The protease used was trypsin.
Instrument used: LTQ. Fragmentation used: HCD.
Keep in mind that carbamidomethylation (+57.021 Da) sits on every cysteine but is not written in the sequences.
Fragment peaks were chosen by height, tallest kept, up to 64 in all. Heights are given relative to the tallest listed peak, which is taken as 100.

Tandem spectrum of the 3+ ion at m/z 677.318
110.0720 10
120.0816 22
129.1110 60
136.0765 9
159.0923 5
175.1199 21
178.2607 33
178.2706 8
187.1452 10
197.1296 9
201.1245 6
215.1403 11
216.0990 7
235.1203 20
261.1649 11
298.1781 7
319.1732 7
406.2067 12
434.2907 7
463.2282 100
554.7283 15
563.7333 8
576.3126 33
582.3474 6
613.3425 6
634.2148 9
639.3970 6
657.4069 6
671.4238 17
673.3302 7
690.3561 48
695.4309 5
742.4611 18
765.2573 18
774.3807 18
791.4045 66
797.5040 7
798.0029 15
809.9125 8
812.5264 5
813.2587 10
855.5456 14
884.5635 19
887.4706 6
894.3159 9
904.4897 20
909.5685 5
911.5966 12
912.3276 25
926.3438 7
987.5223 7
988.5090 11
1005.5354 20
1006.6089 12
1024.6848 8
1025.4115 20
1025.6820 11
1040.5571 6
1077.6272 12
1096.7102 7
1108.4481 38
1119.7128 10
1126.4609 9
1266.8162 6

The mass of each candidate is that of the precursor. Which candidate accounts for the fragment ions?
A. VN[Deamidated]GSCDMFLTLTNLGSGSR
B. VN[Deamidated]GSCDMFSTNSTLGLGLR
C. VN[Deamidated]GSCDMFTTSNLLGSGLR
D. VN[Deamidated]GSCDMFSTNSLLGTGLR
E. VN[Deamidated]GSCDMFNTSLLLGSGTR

The answer is A. The b and y ion matches total 14 for A, 4 for B, 4 for C, 4 for D and 4 for E.

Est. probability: 0.95
Annotation: y1 at 175.1199, y3 at 319.1732, y4 at 406.2067, y5 at 463.2282, y6 at 576.3126, y7 at 690.3561, y8 at 791.4045, y9 at 904.4897, y10 at 1005.5354, b6 at 634.2148, b7 at 765.2573, b8 at 912.3276, b9 at 1025.4115, b10 at 1126.4609, y7-NH3 at 673.3302, y8-NH3 at 774.3807, y9-NH3 at 887.4706, y10-H2O at 987.5223, y10-NH3 at 988.5090, b8-H2O at 894.3159, b10-H2O at 1108.4481, internal LT-CO at 187.1452, internal LT-H2O at 197.1296, internal LT at 215.1403, internal TN at 216.0990, imm. F at 120.0816